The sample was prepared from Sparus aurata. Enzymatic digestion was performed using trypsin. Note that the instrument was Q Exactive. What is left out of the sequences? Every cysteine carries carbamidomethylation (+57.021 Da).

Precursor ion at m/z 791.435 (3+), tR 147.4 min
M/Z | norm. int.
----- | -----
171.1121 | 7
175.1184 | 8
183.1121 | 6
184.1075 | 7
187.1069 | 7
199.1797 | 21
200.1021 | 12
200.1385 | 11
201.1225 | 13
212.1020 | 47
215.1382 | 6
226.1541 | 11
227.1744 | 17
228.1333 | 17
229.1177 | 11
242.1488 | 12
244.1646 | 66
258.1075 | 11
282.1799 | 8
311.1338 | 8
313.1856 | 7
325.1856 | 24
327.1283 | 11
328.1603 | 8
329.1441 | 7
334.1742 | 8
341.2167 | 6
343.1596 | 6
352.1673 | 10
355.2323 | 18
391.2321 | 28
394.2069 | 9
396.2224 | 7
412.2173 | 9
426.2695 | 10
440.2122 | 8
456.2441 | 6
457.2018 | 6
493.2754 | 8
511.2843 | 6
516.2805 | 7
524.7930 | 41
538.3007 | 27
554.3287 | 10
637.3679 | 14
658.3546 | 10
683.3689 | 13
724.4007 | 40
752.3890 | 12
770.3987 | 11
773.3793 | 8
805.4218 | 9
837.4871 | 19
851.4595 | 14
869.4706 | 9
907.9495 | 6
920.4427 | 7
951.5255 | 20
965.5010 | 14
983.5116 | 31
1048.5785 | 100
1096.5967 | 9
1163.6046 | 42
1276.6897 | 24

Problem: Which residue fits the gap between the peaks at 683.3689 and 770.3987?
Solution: The peaks are 87.0298 apart, matching serine (S) with residue mass 87.0320.

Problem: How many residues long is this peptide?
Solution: The peptide has 22 residues.

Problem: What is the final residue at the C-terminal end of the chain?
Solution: Lysine, K.

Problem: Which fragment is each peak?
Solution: 244.16 [y2]; 391.23 [y3]; 538.30 [y4]; 637.37 [y5]; 724.40 [y6]; 837.49 [y7]; 951.53 [y8]; 1048.58 [y9]; 524.79 [y9 2+]; 1163.60 [y10]; 1276.69 [y11]; 227.17 [b2]; 355.23 [b3]; 426.27 [b4]; 554.33 [b5]; 683.37 [b6]; 770.40 [b7]; 869.47 [b8]; 983.51 [b10]; 1096.60 [b11]; 226.15 [y2-H2O]; 516.28 [y9-NH3 2+]; 752.39 [b7-H2O]; 851.46 [b8-H2O]; 965.50 [b10-H2O]; 199.18 [a2]; 171.11 [int. GI]; 183.11 [int. LS-H2O]; 184.11 [int. PN-CO]; 187.11 [int. SV]; 200.10 [int. QA]; 200.14 [int. NL-CO]; 201.12 [int. LS]; 212.10 [int. PN]; 228.13 [int. NL]; 229.12 [int. LD]; 242.15 [int. LQ]; 258.11 [int. QE]; 311.13 [int. AQE-H2O]; 313.19 [int. LQA]; 325.19 [int. PNL]; 327.13 [int. DPN]; 328.16 [int. QAQ]; 329.14 [int. AQE]; 334.17 [int. SVF]; 341.22 [int. GGIL]; 412.22 [int. PNLS]; 440.21 [int. LDPN]; 457.20 [int. QAQE]; 511.28 [int. PNLSV]; 658.35 [int. PNLSVF]

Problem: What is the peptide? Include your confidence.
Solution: LLQAQESVGGILDPNLSVFFPK
How sure: near certain
Other contenders: none

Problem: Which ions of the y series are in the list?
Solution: y2, y3, y4, y5, y6, y7, y8, y9, y10 and y11.

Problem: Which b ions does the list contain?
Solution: b2, b3, b4, b5, b6, b7, b8, b10 and b11.

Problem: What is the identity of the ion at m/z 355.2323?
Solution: At m/z 355.2323 the ion is b3, which denotes the first 3 residues (LLQ), charge 1+.